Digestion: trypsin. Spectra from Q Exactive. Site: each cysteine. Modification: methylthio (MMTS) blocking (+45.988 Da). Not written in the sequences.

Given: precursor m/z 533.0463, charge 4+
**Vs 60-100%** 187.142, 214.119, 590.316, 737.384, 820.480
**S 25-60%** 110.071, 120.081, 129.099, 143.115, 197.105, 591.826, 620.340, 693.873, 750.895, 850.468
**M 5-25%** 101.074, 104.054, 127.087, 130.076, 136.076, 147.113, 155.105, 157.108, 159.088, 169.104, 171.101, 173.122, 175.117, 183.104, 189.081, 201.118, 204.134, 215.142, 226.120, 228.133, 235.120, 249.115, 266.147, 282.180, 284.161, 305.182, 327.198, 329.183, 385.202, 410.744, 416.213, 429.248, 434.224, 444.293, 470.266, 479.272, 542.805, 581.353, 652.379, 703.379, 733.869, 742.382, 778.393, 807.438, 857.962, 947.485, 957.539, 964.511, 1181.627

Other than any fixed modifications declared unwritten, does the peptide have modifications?
The answer is no.

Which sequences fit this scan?
- ISTLTINFGPQHPAAHGVLR, probability 0.99

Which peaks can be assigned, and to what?
175.12 is y1, 444.29 is y4, 581.35 is y5, 820.48 is y8, 410.74 is y8++, 957.54 is y9, 479.27 is y9++, 591.83 is y11++, 620.34 is y12++, 693.87 is y13++, 750.90 is y14++, 807.44 is y15++, 857.96 is y16++, 157.11 is y1-H2O, 742.38 is y14-NH3++, 284.16 is b3-H2O, 329.18 is internal-TIN, 110.07 is imm(H), 120.08 is imm(F)

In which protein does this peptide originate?
NADH dehydrogenase [ubiquinone] iron-sulfur protein 2, mitochondrial (NDUFS2, A0A8V1AEY5), residues 201 to 220.

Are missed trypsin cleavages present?
No missed cleavages.

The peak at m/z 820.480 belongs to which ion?
At m/z 820.480: y8, corresponding to the last 8 residues (PAAHGVLR), charge 1+.